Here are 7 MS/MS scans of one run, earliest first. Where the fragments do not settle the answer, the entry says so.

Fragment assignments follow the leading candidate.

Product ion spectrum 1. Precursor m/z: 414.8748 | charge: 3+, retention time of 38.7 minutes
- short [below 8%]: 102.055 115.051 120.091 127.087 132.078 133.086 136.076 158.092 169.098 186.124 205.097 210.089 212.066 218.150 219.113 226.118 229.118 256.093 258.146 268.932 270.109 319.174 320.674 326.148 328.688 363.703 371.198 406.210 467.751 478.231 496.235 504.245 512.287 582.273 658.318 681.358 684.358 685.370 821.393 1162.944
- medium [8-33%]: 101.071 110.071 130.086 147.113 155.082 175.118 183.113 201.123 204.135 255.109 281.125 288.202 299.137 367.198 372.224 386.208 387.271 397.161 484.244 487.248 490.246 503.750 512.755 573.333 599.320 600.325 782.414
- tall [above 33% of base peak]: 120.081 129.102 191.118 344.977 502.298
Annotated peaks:
- 101.071: Q immonium
- 102.055: E immonium
- 120.081: F immonium
- 129.102: y1-H2O
- 130.086: y1-NH3
- 136.076: Y immonium
- 147.113: y1
- 186.124: y2-H2O
- 191.118: a2
- 204.135: y2
- 219.113: b2
- 367.198: y3
- 478.231: y4-H2O
- 484.244: y8++
- 496.235: y4
- 503.750: y9-H2O++
- 504.245: y9-NH3++
- 512.755: y9++
- 681.358: y5
- 782.414: y6
Candidate peptides:
* AFGGQTK[Carbamidomethyl]EYGK [0.75]

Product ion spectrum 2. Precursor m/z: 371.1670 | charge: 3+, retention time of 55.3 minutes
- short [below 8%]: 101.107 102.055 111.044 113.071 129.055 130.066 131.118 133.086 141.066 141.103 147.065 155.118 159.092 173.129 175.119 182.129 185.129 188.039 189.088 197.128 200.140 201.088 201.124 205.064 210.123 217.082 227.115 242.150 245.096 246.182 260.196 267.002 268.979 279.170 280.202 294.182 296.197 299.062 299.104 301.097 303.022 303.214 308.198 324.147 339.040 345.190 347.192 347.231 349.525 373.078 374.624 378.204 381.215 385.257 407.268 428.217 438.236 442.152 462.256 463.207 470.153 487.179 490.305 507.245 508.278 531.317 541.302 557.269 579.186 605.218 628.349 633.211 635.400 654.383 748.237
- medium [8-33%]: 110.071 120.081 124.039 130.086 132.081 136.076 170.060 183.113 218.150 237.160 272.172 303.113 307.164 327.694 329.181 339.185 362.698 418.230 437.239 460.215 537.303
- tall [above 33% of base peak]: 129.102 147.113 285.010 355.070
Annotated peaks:
- 101.107: K immonium
- 110.071: H immonium
- 129.102: y1-H2O
- 130.086: y1-NH3
- 136.076: Y immonium
- 147.113: y1
- 159.092: W immonium
- 246.182: y2
- 324.147: b2
- 347.231: y3
- 462.256: y4
- 463.207: y7++
- 487.179: b3
Candidate peptides:
* WHM[Dioxidation]YDTVK [0.75]

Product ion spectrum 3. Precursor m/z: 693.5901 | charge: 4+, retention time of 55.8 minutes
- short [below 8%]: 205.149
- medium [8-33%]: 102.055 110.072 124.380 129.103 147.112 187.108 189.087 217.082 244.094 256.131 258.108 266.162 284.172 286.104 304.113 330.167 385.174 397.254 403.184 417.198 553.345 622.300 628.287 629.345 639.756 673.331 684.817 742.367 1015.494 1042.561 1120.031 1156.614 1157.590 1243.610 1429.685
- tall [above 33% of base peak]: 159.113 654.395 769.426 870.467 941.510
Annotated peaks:
- 102.055: E immonium
- 110.072: H immonium
- 129.103: y1-H2O
- 147.112: y1
- 159.113: a2
- 187.108: b2
- 189.087: int. SE-CO
- 217.082: int. SE
- 244.094: int. DQ
- 256.131: b3-H2O
- 258.108: int. AGE
- 266.162: y2-H2O
- 284.172: y2
- 286.104: int. SSE-H2O
- 304.113: int. SSE
- 330.167: int. SEI
- 385.174: b4-H2O
- 397.254: y3
- 403.184: b4
- 417.198: int. SSEI
- 553.345: y5
- 654.395: y6
- 742.367: y15-NH3++
- 769.426: y7
- 870.467: y8
- 941.510: y9
- 1015.494: b9
- 1042.561: y10
- 1120.031: y21-NH3++
- 1156.614: y11
- 1243.610: y12
- 1429.685: y14
Candidate peptides:
* VSSEIQQKDQQAGESNTATDTGVIHK [0.99]
PTMs: none | Theoretical neutral mass: 2770.3369 Da | Precursor mass error: -2.0 ppm | Protein: Mitochondrial escape protein 2 (YME2, P32843) | Protein's organism: Saccharomyces cerevisiae | Residues the ladder does not order: V1-S2, S3-E4, I5-D9, Q10-A12, G13-E14, G22-V23

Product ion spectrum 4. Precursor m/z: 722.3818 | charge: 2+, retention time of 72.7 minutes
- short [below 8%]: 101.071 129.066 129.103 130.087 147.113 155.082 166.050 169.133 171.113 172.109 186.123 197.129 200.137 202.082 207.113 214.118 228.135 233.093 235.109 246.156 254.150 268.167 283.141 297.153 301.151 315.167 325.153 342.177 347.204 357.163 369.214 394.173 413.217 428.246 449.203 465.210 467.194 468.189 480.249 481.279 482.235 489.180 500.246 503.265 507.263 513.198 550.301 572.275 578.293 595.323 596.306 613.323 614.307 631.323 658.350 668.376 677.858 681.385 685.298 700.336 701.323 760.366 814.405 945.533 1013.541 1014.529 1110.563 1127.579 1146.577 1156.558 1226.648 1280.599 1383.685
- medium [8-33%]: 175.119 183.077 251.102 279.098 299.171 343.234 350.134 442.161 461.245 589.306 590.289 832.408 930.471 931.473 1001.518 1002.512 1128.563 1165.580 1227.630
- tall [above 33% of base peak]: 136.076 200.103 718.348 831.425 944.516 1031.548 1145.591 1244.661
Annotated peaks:
- 101.071: Q immonium
- 172.109: a2
- 175.119: y1
- 183.077: b2-NH3
- 186.123: int. VN-CO
- 200.103: b2
- 202.082: int. NS
- 214.118: int. VN
- 228.135: int. QV
- 246.156: y2
- 283.141: int. VNS-H2O
- 297.153: int. NSL-H2O
- 299.171: b3
- 301.151: int. VNS
- 315.167: int. NSL
- 342.177: int. QVN
- 347.204: y3
- 413.217: b4
- 461.245: y4
- 482.235: b5-H2O
- 500.246: b5
- 572.275: y5-H2O
- 590.289: y5
- 595.323: b6-H2O
- 596.306: b6-NH3
- 677.858: y12-H2O++
- 700.336: y6-H2O
- 701.323: y6-NH3
- 718.348: y6
- 814.405: y7-NH3
- 831.425: y7
- 944.516: y8
- 1013.541: y9-H2O
- 1014.529: y9-NH3
- 1031.548: y9
- 1127.579: y10-H2O
- 1128.563: y10-NH3
- 1145.591: y10
- 1226.648: y11-H2O
- 1227.630: y11-NH3
- 1244.661: y11
Candidate peptides:
* AQVNSLIQQ[Deamidated]NTAR [0.60]
* AQVNSLIQ[Deamidated]QNTAR [0.35]
Protein: Mitochondrial escape protein 2 (YME2, P32843) | Protein's organism: Saccharomyces cerevisiae

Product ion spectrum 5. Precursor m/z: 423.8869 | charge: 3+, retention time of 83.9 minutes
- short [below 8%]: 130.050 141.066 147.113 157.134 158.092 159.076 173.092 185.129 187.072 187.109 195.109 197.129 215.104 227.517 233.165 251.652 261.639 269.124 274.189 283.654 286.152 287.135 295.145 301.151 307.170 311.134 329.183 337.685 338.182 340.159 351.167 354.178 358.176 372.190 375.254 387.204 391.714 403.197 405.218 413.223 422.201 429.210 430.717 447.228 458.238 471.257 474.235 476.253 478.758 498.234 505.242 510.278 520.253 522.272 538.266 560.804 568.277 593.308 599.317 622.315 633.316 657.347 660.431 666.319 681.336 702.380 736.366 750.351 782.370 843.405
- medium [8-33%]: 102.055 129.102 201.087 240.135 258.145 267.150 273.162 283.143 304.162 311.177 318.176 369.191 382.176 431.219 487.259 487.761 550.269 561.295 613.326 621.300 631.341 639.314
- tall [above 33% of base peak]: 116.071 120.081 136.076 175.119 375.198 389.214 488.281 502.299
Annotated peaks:
- 102.055: a1
- 120.081: F immonium
- 136.076: Y immonium
- 157.134: int. LA-CO
- 158.092: y1-NH3
- 173.092: int. AE-CO
- 175.119: y1
- 185.129: int. LA
- 187.109: int. AE[Methyl]-CO
- 201.087: int. AE
- 215.104: int. AE[Methyl]
- 240.135: b2-H2O
- 258.145: b2
- 286.152: y2-H2O
- 287.135: y2-NH3
- 304.162: y2
- 307.170: y5-H2O++
- 358.176: y3-NH3
- 375.198: y3
- 382.176: int. FYA
- 387.204: b3-H2O
- 405.218: b3
- 471.257: y4-NH3
- 488.281: y4
- 550.269: b4-H2O
- 568.277: b4
- 613.326: y5-H2O
- 621.300: b5-H2O
- 631.341: y5
- 639.314: b5
- 702.380: y6
- 782.370: b6
Candidate peptides:
* EKFYAE[Methyl]LAER [0.80]
* EKFYAELAE[Methyl]R [0.05]
Protein: Cytochrome c oxidase subunit 9, mitochondrial (COX9, P07255) | Protein's organism: Saccharomyces cerevisiae

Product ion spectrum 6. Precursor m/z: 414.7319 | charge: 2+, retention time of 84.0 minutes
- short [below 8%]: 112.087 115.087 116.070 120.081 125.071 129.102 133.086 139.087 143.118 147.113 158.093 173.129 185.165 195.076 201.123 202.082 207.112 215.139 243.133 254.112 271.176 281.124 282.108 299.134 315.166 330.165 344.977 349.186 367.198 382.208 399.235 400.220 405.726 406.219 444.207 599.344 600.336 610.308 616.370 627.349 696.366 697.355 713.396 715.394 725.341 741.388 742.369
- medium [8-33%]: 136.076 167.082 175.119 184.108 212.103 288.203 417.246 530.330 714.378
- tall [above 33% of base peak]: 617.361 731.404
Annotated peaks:
- 112.087: R-NH3 immonium
- 158.093: y1-NH3
- 173.129: int. SL-CO
- 175.119: y1
- 184.108: a2
- 195.076: b2-NH3
- 201.123: int. SL
- 202.082: int. NS
- 212.103: b2
- 215.139: int. LE-CO
- 243.133: int. LE
- 271.176: y2-NH3
- 281.124: b3-H2O
- 282.108: b3-NH3
- 288.203: y2
- 299.134: b3
- 315.166: int. NSL
- 330.165: int. SLE
- 399.235: y3-H2O
- 400.220: y3-NH3
- 405.726: precursor-H2O++
- 406.219: precursor-NH3++
- 417.246: y3
- 444.207: int. NSLE
- 530.330: y4
- 600.336: y5-NH3
- 617.361: y5
- 713.396: y6-H2O
- 714.378: y6-NH3
- 731.404: y6
Candidate peptides:
* PNSLEIR [0.99]
PTMs: none | Theoretical neutral mass: 827.4501 Da | Precursor mass error: -1.0 ppm | Protein: Rotenone-insensitive NADH-ubiquinone oxidoreductase, mitochondrial (NDI1, P32340) | Protein's organism: Saccharomyces cerevisiae | Residues the ladder does not order: none

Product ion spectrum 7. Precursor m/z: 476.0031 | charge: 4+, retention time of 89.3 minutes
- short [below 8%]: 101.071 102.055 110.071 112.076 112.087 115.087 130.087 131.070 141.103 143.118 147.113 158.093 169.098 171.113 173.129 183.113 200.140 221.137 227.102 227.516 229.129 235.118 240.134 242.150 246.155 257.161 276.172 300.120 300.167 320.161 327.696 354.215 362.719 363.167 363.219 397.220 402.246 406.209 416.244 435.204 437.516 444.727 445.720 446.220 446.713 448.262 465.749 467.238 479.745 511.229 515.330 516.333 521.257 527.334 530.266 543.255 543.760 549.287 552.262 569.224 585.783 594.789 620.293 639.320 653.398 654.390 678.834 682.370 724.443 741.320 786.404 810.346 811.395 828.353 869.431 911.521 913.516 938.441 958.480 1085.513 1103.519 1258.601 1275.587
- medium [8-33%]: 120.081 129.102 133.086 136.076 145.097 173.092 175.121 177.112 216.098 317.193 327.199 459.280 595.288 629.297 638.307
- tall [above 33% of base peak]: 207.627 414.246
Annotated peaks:
- 102.055: E immonium
- 110.071: H immonium
- 112.087: R-NH3 immonium
- 120.081: F immonium
- 141.103: int. PA-CO
- 145.097: a2
- 158.093: y1-NH3
- 169.098: int. PA
- 173.092: b2
- 175.121: y1
- 207.627: y4++
- 229.129: y2-NH3
- 235.118: int. PH
- 240.134: int. PAA
- 246.155: y2
- 276.172: int. FK
- 300.167: y3-NH3
- 317.193: y3
- 320.161: b3
- 397.220: y4-NH3
- 406.209: b7++
- 414.246: y4
- 448.262: b4
- 479.745: b8++
- 511.229: int. PHEF
- 521.257: b9-H2O++
- 527.334: y5
- 530.266: b9++
- 585.783: b10-H2O++
- 594.789: b10++
- 595.288: b10++ isotope
- 629.297: b11-H2O++
- 638.307: b11++
- 678.834: b12-H2O++
- 682.370: b6
- 741.320: int. PHEFTE
- 958.480: b8
- 1275.587: b11
Candidate peptides:
* TAFKPHEFTESVLPAAR [0.75]

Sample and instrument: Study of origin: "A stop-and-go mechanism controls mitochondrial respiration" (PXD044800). Sampled organism(s): Saccharomyces cerevisiae. Digestion of the proteins employed trypsin. These spectra were measured on Orbitrap Exploris 480.